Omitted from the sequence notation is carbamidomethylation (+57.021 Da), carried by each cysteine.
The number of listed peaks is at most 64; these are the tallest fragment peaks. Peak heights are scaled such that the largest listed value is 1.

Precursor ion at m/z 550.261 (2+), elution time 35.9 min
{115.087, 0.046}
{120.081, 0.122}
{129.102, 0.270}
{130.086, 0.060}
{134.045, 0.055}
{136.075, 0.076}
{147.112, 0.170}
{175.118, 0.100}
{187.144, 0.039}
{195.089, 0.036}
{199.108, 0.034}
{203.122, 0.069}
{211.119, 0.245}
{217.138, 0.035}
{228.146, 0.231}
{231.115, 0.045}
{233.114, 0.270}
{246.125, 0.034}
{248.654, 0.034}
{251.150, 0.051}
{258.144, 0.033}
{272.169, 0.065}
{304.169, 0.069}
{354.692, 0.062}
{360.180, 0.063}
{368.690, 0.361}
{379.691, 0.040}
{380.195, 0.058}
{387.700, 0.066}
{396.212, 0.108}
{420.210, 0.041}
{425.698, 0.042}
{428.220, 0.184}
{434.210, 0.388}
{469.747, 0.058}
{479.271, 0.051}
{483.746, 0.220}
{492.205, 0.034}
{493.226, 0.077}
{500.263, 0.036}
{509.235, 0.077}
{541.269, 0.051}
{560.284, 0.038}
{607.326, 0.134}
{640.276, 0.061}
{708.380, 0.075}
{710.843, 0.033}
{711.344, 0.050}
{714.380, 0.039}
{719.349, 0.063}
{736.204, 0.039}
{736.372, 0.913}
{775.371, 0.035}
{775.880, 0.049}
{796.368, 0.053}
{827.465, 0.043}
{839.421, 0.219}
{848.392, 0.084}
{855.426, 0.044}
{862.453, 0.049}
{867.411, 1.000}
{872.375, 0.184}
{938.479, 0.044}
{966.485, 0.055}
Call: ARPPGQEMVD (99%)
PTMs: none | Elemental formula: C45H74N14O16S | Intensity explained: 66% | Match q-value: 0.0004 | From protein: Nodal modulator 1 (LOC100752363, A0A3L7HFY2) | Protein positions: 729-738 | Observed mass: 1098.507 Da | Specificity: one end was not made by the enzyme
Marked peaks: y1 = 134.045; y2 = 233.114; y8 = 872.375; b2 = 228.146; b5 = 479.271; b6 = 607.326; b6(2+) = 304.169; b7 = 736.372; b7(2+) = 368.690; b8 = 867.411; b8(2+) = 434.210; b9 = 966.485; b9(2+) = 483.746; b2-NH3 = 211.119; b7-NH3 = 719.349; b7-NH3(2+) = 360.180; b8-NH3(2+) = 425.698; a7 = 708.380; a8 = 839.421; int MV-CO = 203.122; int MV = 231.115; int PPGQ = 380.195; int PPGQE = 509.235; int PPGQEM = 640.276

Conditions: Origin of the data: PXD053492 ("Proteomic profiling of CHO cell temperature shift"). Species of origin: Cricetulus griseus. The sample: strain: CHO-K1 (monoclonal antibody producing); material: cells; medium: SFM-II; treatment: temperature shift to 31 °C. The proteins underwent trypsin digestion. The fragmentation method was HCD, and the measurements were made on Orbitrap Eclipse.